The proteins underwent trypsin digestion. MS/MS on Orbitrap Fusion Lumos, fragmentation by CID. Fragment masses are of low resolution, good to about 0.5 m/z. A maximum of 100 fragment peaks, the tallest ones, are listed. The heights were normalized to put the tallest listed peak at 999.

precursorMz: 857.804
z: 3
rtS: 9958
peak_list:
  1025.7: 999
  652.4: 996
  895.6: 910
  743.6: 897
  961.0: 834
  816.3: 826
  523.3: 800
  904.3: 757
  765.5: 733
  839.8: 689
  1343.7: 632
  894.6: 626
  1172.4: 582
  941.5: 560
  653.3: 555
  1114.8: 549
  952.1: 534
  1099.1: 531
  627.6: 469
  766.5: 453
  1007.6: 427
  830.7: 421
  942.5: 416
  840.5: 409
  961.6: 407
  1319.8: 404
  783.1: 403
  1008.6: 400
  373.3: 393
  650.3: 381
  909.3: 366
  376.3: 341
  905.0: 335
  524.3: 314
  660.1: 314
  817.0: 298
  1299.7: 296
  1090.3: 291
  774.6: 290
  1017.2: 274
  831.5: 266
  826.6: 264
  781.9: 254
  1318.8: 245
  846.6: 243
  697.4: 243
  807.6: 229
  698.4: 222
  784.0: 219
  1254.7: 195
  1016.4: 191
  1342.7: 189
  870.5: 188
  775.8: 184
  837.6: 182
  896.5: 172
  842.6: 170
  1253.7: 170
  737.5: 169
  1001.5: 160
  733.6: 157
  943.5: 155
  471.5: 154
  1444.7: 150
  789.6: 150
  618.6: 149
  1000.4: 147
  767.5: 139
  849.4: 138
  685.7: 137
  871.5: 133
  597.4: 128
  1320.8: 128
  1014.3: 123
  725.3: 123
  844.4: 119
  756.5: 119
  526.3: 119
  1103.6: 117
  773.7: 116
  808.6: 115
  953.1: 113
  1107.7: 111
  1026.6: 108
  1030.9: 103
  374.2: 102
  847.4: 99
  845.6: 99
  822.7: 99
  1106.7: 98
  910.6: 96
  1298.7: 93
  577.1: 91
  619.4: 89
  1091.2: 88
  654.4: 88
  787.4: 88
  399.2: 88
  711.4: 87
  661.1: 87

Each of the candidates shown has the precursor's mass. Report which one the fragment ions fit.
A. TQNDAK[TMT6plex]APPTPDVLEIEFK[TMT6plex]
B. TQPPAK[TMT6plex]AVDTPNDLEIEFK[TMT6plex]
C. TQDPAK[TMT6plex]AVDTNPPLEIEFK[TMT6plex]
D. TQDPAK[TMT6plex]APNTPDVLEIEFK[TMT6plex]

Option D: TQDPAK[TMT6plex]APNTPDVLEIEFK[TMT6plex]. Compare the matched b and y ions: 20 for A, 14 for B, 16 for C and 22 for D.

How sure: 99%
Assigned peaks: [(376.3, "y1"), (523.3, "y2"), (652.4, "y3"), (765.5, "y4"), (894.6, "y5"), (1007.6, "y6"), (1106.7, "y7"), (1318.8, "y9"), (660.1, "y9(2+)"), (816.3, "y12(2+)"), (870.5, "b6"), (941.5, "b7"), (471.5, "b7(2+)"), (577.1, "b9(2+)"), (1253.7, "b10"), (627.6, "b10(2+)"), (733.6, "b12(2+)"), (783.1, "b13(2+)"), (839.8, "b14(2+)"), (904.3, "b15(2+)"), (961.0, "b16(2+)"), (524.3, "y2+i"), (653.3, "y3+i"), (766.5, "y4+i"), (871.5, "b6+i"), (942.5, "b7+i")]